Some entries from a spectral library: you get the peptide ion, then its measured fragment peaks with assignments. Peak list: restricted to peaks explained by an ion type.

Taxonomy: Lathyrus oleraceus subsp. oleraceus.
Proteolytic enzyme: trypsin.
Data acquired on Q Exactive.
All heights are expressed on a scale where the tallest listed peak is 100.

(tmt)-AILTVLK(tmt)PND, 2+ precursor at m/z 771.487
BEGIN PEAKS
    pk 230.170 100.0 (cleaved tag)
    pk 273.212 14.2 (a1)
    pk 301.207 32.3 (b1)
    pk 345.140 5.8 (y3)
    pk 386.297 9.2 (a2)
    pk 414.291 28.5 (b2)
    pk 499.380 2.0 (a3)
    pk 527.376 20.3 (b3)
    pk 610.414 8.5 (b4-18)
    pk 628.423 26.8 (b4)
    pk 671.467 3.9 (TVLK(tmt) internal)
    pk 699.499 3.0 (a5)
    pk 702.399 12.2 (y4)
    pk 709.481 9.7 (b5-18)
    pk 727.492 19.4 (b5)
    pk 815.486 2.7 (y5)
    pk 840.574 16.2 (b6)
    pk 914.553 2.2 (y6)
    pk 1015.598 2.9 (y7)
    pk 1128.682 2.8 (y8)
    pk 1197.834 15.6 (b7)
    pk 1541.972 15.3 (precursor)
END PEAKS
Assignment confidence: 0.99

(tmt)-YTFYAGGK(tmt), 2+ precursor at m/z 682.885
BEGIN PEAKS
    pk 120.081 2.6 (Imm-F)
    pk 136.076 7.2 (Imm-Y)
    pk 230.170 100.0 (cleaved tag)
    pk 365.238 20.1 (a1)
    pk 376.275 8.6 (y1)
    pk 393.233 22.7 (b1)
    pk 433.298 8.1 (y2)
    pk 466.288 6.7 (a2)
    pk 476.270 4.5 (b2-18)
    pk 490.319 22.2 (y3)
    pk 494.281 23.1 (b2)
    pk 561.355 21.7 (y4)
    pk 613.354 6.1 (a3)
    pk 623.341 4.9 (b3-18)
    pk 641.350 19.2 (b3)
    pk 724.419 10.4 (y5)
    pk 776.419 9.1 (a4)
    pk 804.413 19.3 (b4)
    pk 871.484 8.1 (y6)
    pk 875.449 5.8 (b5)
    pk 932.468 3.9 (b6)
    pk 972.533 11.8 (y7)
    pk 1364.760 22.9 (precursor)
END PEAKS
Assignment confidence: 0.99

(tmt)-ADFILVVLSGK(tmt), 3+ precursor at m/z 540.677
BEGIN PEAKS
    pk 173.128 1.2 (LS-28 internal)
    pk 185.165 5.9 (LV-28 internal)
    pk 201.123 1.6 (LS internal)
    pk 213.160 2.2 (LV internal)
    pk 230.170 18.3 (cleaved tag)
    pk 273.212 2.0 (a1)
    pk 301.208 2.7 (b1)
    pk 376.276 10.4 (y1)
    pk 416.234 36.6 (b2)
    pk 433.297 37.1 (y2)
    pk 502.318 1.6 (y3-18)
    pk 520.329 60.5 (y3)
    pk 535.308 8.7 (a3)
    pk 563.302 63.0 (b3)
    pk 615.402 2.7 (y4-18)
    pk 633.413 25.2 (y4)
    pk 648.392 14.9 (a4)
    pk 676.386 100.0 (b4)
    pk 732.482 7.9 (y5)
    pk 761.477 9.7 (a5)
    pk 789.471 93.2 (b5)
    pk 831.551 1.2 (y6)
    pk 860.544 2.3 (a6)
    pk 888.539 23.7 (b6)
END PEAKS
Assignment confidence: 0.99